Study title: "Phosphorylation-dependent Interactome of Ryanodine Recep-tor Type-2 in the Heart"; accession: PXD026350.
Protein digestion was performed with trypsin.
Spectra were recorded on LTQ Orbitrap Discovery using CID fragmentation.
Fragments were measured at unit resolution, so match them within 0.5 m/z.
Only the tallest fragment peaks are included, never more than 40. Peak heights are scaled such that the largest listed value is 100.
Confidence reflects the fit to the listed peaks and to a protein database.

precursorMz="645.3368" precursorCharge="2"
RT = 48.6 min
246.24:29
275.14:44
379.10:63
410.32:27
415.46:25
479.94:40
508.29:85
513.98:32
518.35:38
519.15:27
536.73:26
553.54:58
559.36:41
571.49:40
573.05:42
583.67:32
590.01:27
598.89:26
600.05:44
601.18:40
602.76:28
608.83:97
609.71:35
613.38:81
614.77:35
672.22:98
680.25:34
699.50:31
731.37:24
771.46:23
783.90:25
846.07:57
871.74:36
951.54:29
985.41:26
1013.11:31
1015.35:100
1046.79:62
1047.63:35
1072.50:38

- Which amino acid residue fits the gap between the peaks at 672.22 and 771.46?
  Gap 99.24: valine (V), residue mass 99.07.

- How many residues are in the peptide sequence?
  Residue count: 11.

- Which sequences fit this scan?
  (cam)-C(cam)GPM(ox)VLDALIK [85%]; alternatively none of these [15%]

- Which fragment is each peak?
  b2 275.14
y9++ 508.29
y10++ 536.73
y5 559.36
y6 672.22
b6 731.37
y7 771.46
b7 846.07
y9 1015.35
y10 1072.50

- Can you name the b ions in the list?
  b2, b6 and b7.

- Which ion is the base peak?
  m/z 1015.35 is y9: the last 9 residues (PMVLDALIK), charge 1+.

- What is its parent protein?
  Succinate dehydrogenase [ubiquinone] iron-sulfur subunit, mitochondrial (Sdhb, Q9CQA3), residues 70 to 80.

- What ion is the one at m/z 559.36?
  m/z 559.36 is labelled y5, which refers to the last 5 residues (DALIK), charge 1+.